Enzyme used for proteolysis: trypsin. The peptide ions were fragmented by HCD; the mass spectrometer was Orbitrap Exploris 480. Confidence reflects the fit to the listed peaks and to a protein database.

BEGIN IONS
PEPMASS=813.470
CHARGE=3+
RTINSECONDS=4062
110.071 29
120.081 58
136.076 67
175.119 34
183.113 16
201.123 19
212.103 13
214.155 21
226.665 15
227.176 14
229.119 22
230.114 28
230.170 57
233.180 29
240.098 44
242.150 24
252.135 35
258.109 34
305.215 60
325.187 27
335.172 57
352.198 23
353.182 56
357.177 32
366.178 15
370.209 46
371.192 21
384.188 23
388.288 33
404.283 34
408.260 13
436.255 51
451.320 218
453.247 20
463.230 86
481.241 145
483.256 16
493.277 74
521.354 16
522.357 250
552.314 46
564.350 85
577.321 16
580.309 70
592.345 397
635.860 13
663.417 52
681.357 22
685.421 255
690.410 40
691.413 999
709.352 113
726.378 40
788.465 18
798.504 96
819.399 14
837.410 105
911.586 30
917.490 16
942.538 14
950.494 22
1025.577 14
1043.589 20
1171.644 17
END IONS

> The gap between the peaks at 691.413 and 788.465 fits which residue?
The peaks are 97.052 apart, matching proline (P) with residue mass 97.053.

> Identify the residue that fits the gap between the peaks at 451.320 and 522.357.
Gap 71.037: alanine (A), residue mass 71.037.

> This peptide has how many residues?
17 residues in total.

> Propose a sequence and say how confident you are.
(tmtpro)-MGVVPPGTQVEQLLYAK(tmtpro) - confident

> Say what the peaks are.
136.08 [Imm-Y] | 201.12 [VE-CO internal] | 212.10 [TQ-H2O internal] | 214.16 [QL-CO internal] | 227.18 [LL internal] | 229.12 [VE internal] | 230.11 [TQ internal] | 240.10 [EQ-H2O internal] | 242.15 [QL internal] | 252.14 [PPG internal] | 258.11 [EQ internal] | 305.22 [cleaved tag] | 353.18 [PPGT internal] | 357.18 [QVE internal] | 371.19 [EQL internal] | 384.19 [PGTQ internal] | 408.26 [a1] | 436.26 [b1] | 451.32 [y1] | 481.24 [PPGTQ internal] | 483.26 [PGTQV internal] | 493.28 [b2] | 522.36 [y2] | 564.35 [a3] | 580.31 [PPGTQV internal] | 592.35 [b3] | 663.42 [a4] | 685.42 [y3] | 691.41 [b4] | 788.47 [b5] | 798.50 [y4] | 911.59 [y5] | 942.54 [b7] | 1025.58 [b8-H2O] | 1043.59 [b8] | 1171.64 [b9]

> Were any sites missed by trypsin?
None were missed.

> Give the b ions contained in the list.
b1, b2, b3, b4, b5, b7, b8 and b9.

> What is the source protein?
Sideroflexin-2 (SFXN2, Q96NB2), residues 55 to 71.

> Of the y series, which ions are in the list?
y1, y2, y3, y4 and y5.